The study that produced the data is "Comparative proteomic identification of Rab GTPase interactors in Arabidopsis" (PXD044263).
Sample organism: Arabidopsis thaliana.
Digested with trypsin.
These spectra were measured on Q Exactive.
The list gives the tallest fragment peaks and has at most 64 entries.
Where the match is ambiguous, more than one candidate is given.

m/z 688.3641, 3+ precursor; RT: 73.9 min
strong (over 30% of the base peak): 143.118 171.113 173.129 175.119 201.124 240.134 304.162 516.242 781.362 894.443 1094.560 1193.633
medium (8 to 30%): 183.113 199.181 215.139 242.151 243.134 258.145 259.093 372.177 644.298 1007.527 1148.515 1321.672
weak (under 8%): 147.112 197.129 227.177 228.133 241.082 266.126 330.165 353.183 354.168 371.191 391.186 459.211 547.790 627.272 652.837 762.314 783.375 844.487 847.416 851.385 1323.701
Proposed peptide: GLSLEEIQVSLIHQPDER (very high, 99%)
PTMs: none
Formula: C89H147N25O31
Theoretical neutral mass: 2062.0695 Da
Cleavages seen: 11 of 17
Order not shown by the fragments: G1-L2, L4-Q8, P15-D16
Annotation:
mz,ion
143.12,a_2
171.11,b_2
173.13,int(LS-CO)
175.12,y_1
183.11,int(LS-H2O)
199.18,int(LI-CO)
201.12,int(LS)
215.14,int(LE-CO)
227.18,int(LI)
228.13,int(QV)
240.13,b_3-H2O
241.08,int(EE-H2O)
242.15,int(IQ)
243.13,int(LE)
258.15,b_3
259.09,int(EE)
266.13,int(HQ)
304.16,y_2
330.17,int(SLE)
353.18,int(EIQ-H2O)
354.17,int(LEE-H2O)
371.19,int(EIQ)
372.18,int(LEE)
391.19,y_6 2+
459.21,int(SLEE)
516.24,y_4
627.27,y_5-NH3
644.30,y_5
652.84,y_11-NH3 2+
781.36,y_6
894.44,y_7
1007.53,y_8
1094.56,y_9
1193.63,y_10